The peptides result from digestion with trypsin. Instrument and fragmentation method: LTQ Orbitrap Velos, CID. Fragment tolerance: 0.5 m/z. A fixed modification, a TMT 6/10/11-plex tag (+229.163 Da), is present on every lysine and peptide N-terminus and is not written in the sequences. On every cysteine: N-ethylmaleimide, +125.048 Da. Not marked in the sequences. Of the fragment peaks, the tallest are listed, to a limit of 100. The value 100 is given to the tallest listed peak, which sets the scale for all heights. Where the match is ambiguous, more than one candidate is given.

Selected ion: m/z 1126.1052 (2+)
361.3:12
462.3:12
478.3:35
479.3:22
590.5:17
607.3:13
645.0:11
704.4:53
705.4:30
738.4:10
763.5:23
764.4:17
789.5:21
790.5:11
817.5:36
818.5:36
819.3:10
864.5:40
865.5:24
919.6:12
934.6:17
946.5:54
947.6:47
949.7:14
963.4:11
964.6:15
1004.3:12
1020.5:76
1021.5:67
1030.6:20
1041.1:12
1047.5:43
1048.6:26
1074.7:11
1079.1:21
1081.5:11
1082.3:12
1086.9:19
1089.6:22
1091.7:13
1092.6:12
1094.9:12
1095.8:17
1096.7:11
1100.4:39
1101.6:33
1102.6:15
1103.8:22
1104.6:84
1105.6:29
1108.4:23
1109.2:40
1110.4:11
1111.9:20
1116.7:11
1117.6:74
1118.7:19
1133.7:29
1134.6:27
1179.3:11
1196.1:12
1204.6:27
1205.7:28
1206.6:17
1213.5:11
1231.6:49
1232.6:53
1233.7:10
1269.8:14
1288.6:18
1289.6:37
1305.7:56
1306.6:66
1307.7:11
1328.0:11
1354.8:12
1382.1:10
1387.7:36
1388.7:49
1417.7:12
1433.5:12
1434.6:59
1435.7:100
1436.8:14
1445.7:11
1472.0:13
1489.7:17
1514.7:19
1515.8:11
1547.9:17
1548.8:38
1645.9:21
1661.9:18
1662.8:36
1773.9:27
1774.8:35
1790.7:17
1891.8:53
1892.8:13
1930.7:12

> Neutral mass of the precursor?
The m/z less the proton mass (1.00728), all multiplied by 2, is 2250.196 Da.

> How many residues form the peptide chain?
It contains 19 residues.

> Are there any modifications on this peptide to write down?
None.

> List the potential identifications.
MTQNIETALGVTGVEGVFR
How sure: 0.99

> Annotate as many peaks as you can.
b1+ at 361.3, b2+ at 462.3, y4+ at 478.3, y5+ at 607.3, b4+ at 704.4, b4+ isotope at 705.4, y7+ at 763.5, a5+ at 789.5, b5+ at 817.5, y8+ at 864.5, y8+ isotope at 865.5, b6+ at 946.5, y9+ at 963.4, y10+ at 1020.5, b7-NH3+ at 1030.6, b7+ at 1047.5, b7+ isotope at 1048.6, y11+ at 1133.7, y12+ at 1204.6, b9-H2O+ at 1213.5, b9+ at 1231.6, b10+ at 1288.6, y13+ at 1305.7, b11+ at 1387.7, y14-NH3+ at 1417.7, y14+ at 1434.6, y15+ at 1547.9, y16+ at 1661.9, b15+ at 1773.9, b15+ isotope at 1774.8

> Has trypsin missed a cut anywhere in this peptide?
No, none.

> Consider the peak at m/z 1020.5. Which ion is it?
What appears at m/z 1020.5 is y10+, namely the last 10 residues (GVTGVEGVFR), charge 1+.

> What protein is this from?
Serine/threonine-protein kinase SMG1 (Smg1, Q8BKX6), residues 2373 to 2391.